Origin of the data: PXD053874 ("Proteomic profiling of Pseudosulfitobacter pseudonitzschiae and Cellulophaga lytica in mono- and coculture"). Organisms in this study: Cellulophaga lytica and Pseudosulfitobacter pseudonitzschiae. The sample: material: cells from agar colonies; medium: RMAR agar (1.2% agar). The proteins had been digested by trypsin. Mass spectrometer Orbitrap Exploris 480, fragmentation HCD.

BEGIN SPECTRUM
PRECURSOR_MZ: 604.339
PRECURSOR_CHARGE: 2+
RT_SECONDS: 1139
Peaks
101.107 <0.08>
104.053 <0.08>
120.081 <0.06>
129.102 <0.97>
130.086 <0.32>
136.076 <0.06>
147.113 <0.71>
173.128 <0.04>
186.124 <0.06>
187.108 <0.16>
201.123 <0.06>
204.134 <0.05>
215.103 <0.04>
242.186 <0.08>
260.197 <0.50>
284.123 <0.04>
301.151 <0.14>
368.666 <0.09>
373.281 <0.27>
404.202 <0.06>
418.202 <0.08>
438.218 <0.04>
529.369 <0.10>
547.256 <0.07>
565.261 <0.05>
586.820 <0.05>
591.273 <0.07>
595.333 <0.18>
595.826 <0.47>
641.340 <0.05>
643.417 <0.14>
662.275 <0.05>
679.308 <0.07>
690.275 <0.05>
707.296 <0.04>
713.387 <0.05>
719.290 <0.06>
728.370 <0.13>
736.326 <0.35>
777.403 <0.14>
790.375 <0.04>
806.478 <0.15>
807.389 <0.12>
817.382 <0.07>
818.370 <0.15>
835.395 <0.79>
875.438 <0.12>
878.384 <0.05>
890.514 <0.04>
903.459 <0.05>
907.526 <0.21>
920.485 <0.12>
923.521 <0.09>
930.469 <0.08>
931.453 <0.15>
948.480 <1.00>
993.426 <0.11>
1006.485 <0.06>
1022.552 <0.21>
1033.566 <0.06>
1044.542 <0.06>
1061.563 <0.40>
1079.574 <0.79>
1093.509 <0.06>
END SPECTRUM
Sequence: KGDTYNGVLLK
Certainty: near certain
Modified residues: none
Formula: C54H90N14O17
Protein match: Outer membrane protein assembly complex, YaeT protein (Celly_1946, F0RD67)
Location: 319-329
Taxon: Cellulophaga lytica
Measured neutral mass: 1206.663 Da
Stretches of unproven order: none
Labelled peaks: 101.107 (a1) | 129.102 (y1-18) | 130.086 (y1-17) | 136.076 (imm Y) | 147.113 (y1) | 186.124 (b2) | 242.186 (y2-18) | 260.197 (y2) | 284.123 (b3-17) | 301.151 (b3) | 368.666 (b7^2) | 373.281 (y3) | 418.202 (b8^2) | 529.369 (y5) | 547.256 (b5-18) | 565.261 (b5) | 595.333 (parent-18^2) | 595.826 (parent-17^2) | 643.417 (y6) | 662.275 (b6-17) | 679.308 (b6) | 736.326 (b7) | 806.478 (y7) | 817.382 (b8-18) | 818.370 (b8-17) | 835.395 (b8) | 907.526 (y8) | 920.485 (a9) | 930.469 (b9-18) | 931.453 (b9-17) | 948.480 (b9) | 1022.552 (y9) | 1033.566 (a10) | 1044.542 (b10-17) | 1061.563 (b10) | 1079.574 (y10)